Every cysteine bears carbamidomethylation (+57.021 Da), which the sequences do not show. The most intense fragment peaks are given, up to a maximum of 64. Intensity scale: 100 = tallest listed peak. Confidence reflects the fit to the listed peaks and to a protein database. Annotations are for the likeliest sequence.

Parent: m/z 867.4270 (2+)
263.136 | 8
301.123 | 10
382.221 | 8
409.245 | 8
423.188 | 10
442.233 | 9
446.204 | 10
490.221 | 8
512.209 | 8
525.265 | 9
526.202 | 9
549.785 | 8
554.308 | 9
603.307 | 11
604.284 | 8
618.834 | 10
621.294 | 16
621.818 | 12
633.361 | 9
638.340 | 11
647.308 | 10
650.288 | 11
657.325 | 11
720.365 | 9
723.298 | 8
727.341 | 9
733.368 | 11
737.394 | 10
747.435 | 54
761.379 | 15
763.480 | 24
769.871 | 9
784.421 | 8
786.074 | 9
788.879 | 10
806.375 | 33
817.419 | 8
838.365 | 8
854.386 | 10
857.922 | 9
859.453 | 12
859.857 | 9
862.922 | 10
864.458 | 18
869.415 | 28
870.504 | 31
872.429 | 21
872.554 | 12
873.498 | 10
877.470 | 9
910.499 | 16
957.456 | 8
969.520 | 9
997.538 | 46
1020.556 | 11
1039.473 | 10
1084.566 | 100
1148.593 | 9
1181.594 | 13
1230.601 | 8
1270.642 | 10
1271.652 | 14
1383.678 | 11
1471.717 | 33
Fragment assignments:
409.245 → y_3
747.435 → y_6
910.499 → y_7
997.538 → y_8
1084.566 → y_9
1270.642 → y_10
1471.717 → y_12
263.136 → b_2
650.288 → b_5
633.361 → y_5-NH3
446.204 → b_4-H2O
1271.652 → y_10 13C
Best hit: VYSNWSSYPQLYVK
Confidence in the match: confident, 99%
Alternatives: nothing close
Chemical formula: C83H116N18O23
Theoretical neutral mass: 1732.8461 Da
Explained intensity: 35%
Bond coverage: 7 of 13
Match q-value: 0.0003
Order taken from the database: V1-Y2, S3-N4, P9-L11, Y12-K14

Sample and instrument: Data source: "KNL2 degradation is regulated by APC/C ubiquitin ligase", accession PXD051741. Organism of origin: Arabidopsis thaliana. Recorded for this sample: extract: IgG bead affinity purification, in-gel tryptic digest. The sample was digested using trypsin. The experiment used maXis as its mass spectrometer.